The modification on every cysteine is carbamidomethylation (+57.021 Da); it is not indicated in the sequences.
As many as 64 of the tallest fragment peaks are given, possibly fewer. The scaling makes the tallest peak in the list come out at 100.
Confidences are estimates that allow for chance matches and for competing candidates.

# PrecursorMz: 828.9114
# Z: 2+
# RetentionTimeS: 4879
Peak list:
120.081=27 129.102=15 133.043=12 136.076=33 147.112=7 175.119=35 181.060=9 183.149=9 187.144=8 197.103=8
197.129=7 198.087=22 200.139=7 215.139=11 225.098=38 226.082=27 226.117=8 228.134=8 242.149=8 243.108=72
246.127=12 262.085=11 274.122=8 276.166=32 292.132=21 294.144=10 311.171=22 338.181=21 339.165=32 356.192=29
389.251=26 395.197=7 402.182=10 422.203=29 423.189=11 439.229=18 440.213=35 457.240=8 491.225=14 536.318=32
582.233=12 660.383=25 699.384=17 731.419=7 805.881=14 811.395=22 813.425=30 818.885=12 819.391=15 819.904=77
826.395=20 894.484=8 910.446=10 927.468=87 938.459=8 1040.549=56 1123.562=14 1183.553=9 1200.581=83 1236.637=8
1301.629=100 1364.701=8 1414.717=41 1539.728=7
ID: QNLTCINNYFLTR [99%]
Molecular formula: C72H113N21O22S; Calculated mass: 1655.8090 Da; Precursor mass error: -0.4 ppm; Intensity explained: 74%; Backbone bonds with an ion: 11 of 12; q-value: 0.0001; Protein match: Elongation factor 1-gamma (GL50803_0012102, A8BFR0); Protein positions: 121-133; Residues whose order the peaks leave open: Q1-N2
Ions assigned: y1+ at 175.12 | y2+ at 276.17 | y3+ at 389.25 | y4+ at 536.32 | y5+ at 699.38 | y6+ at 813.43 | y7+ at 927.47 | y8+ at 1040.55 | y9+ at 1200.58 | y10+ at 1301.63 | y11+ at 1414.72 | b2+ at 243.11 | b3+ at 356.19 | b4+ at 457.24 | y7-NH3+ at 910.45 | y9-NH3+ at 1183.55 | b2-H2O+ at 225.10 | b2-NH3+ at 226.08 | b3-H2O+ at 338.18 | b3-NH3+ at 339.17 | b4-H2O+ at 439.23 | b4-NH3+ at 440.21 | b7-H2O+ at 826.40 | precursor-H2O++ at 819.90 | internal LT-CO at 187.14 | internal LT-H2O at 197.13 | internal NL-CO at 200.14 | internal LT at 215.14 | internal NL at 228.13 | internal CI-CO at 246.13 | internal TC at 262.09 | internal CI at 274.12 | imm. F at 120.08 | imm. C(cam) at 133.04 | imm. Y at 136.08

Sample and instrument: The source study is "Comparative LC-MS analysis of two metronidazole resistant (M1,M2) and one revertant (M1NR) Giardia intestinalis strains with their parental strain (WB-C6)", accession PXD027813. The sample comes from Giardia lamblia ATCC 50803. The sample: material: trophozoite cells; medium: TYI-S-33; strain: WB-C6; genotype: parental, metronidazole sensitive. The protein sample was treated with trypsin for digestion. The fragmentation method was HCD, and the measurements were made on Q Exactive Plus.